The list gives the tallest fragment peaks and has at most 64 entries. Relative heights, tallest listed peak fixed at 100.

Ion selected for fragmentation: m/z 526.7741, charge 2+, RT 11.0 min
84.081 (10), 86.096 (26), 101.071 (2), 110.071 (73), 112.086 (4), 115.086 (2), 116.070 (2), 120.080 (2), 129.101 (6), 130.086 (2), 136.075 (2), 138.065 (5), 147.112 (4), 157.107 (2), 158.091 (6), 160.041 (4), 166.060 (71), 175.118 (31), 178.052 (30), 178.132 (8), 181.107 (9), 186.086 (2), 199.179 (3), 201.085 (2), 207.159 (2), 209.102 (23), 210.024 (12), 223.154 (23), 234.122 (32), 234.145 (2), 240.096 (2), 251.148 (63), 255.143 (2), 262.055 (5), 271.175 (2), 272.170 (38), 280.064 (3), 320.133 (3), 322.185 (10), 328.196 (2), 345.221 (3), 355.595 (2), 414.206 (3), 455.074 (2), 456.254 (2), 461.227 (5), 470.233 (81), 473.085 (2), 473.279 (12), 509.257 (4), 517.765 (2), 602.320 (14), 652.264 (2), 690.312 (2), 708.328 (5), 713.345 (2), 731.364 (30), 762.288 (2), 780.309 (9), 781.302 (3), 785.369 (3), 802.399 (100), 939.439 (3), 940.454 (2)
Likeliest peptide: IHAEEQGLR
Estimated probability: 99%
PTMs: none; Explained intensity: 65%; Bonds covered: 7 of 8; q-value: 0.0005; Precursor neutral mass: 1051.534 Da
Peak annotations: 175.118 [y1]; 345.221 [y3]; 473.279 [y4]; 602.320 [y5]; 731.364 [y6]; 802.399 [y7]; 470.233 [y8++]; 251.148 [b2]; 322.185 [b3]; 708.328 [b6]; 157.107 [y1-H2O]; 158.091 [y1-NH3]; 271.175 [y2-NH3]; 328.196 [y3-NH3]; 456.254 [y4-NH3]; 785.369 [y7-NH3]; 461.227 [y8-H2O++]; 690.312 [b6-H2O]; 223.154 [a2]; 517.765 [p-H2O++]; 181.107 [internal HA-CO]; 186.086 [internal QG]; 201.085 [internal AE]; 209.102 [internal HA]; 86.096 [imm L/I]; 101.071 [imm Q]; 110.071 [imm H]; 112.086 [imm R-NH3]

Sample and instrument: The sample comes from Nitrospira moscoviensis. The sample: run type: fraction series; strain: M-1; genome: NZ_CP011801.1; material: cells; medium: NOB mineral salts medium with nitrite; setting: membrane bioreactor, steady state; extract: soluble protein fraction, high pH reversed-phase fractionated; fraction: high pH fraction 1. Proteins were proteolysed with trypsin. The peptides were measured on Q Exactive.